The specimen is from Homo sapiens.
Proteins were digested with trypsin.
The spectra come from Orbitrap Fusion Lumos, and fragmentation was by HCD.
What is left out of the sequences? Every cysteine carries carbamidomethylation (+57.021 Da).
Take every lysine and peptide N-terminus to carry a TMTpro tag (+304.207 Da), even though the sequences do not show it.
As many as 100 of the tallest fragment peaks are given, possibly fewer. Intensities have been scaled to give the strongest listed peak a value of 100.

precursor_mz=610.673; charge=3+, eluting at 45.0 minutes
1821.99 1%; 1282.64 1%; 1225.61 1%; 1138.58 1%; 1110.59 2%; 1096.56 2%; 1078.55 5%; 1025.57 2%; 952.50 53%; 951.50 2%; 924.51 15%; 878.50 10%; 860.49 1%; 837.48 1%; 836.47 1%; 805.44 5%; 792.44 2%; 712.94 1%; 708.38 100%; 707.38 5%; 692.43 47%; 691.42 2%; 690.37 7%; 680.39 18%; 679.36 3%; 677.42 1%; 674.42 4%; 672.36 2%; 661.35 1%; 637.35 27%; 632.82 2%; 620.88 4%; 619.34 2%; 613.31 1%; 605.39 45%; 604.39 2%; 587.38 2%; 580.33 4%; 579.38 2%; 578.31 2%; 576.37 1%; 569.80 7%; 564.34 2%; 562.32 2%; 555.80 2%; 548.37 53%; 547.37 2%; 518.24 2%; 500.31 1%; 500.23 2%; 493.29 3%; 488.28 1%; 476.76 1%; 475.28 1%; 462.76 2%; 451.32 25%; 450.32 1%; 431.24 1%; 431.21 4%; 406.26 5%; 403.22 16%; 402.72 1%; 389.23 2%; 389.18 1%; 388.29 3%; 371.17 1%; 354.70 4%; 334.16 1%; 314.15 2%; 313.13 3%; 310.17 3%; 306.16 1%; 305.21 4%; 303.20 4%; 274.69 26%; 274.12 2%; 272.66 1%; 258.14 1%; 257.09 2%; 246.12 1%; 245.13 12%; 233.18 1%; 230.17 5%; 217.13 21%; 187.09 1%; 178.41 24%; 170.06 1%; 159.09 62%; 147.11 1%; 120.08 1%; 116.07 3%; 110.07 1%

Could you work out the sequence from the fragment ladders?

For the precursor at m/z 610.673 in charge state 3+, the neutral mass is 1828.997 Da.

y ions, from the C-terminus, starting at water plus a proton (19.018):
y1 451.32: +432.30 = K(+304.21)
y2 548.37: +97.05 = P
y3 605.39: +57.02 = G
y4 692.43: +87.04 = S
y5 878.50: +186.07 = W
y6 1025.57: +147.07 = F
Delta (MH+ - last y): 804.43 = a gap, not read here

b ladder from the N-terminus, baseline proton = 1.007:
b1 406.26: +405.25 = T with the terminal +304.21
b2 493.29: +87.03 = S
b3 580.33: +87.04 = S
b4 637.35: +57.02 = G
b5 708.38: +71.03 = A
b6 805.44: +97.06 = P
b7 952.50: +147.06 = F
b8 1138.58: +186.08 = W
b9 1225.61: +87.03 = S
b10 1282.64: +57.03 = G
Taking water and the last b ion from MH+ leaves 529.35 = possibly K(+304.21) + P (order not shown)

Peptide match TSSGAPFWSGPK; calc. mass 1828.997 Da.

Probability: 99%
Fragment ions: 120.08 = immonium F | 159.09 = immonium W | 217.13 = int. PF-28 | 245.13 = int. PF | 246.12 = int. WS-28 | 274.12 = int. WS | 274.69 = y2^2 | 303.20 = y3^2 | 305.21 = cleaved tag | 306.16 = int. FW-28 | 334.16 = int. FW | 406.26 = b1 | 431.21 = int. PFW | 431.24 = y5-17^2 | 451.32 = y1 | 475.28 = b2-18 | 493.29 = b2 | 518.24 = int. PFWS | 548.37 = y2 | 562.32 = b3-18 | 580.33 = b3 | 587.38 = y3-18 | 605.39 = y3 | 619.34 = b4-18 | 637.35 = b4 | 674.42 = y4-18 | 680.39 = a5 | 690.37 = b5-18 | 692.43 = y4 | 708.38 = b5 | 805.44 = b6 | 860.49 = y5-18 | 878.50 = y5 | 924.51 = a7 | 952.50 = b7 | 1025.57 = y6 | 1110.59 = a8 | 1138.58 = b8 | 1225.61 = b9 | 1282.64 = b10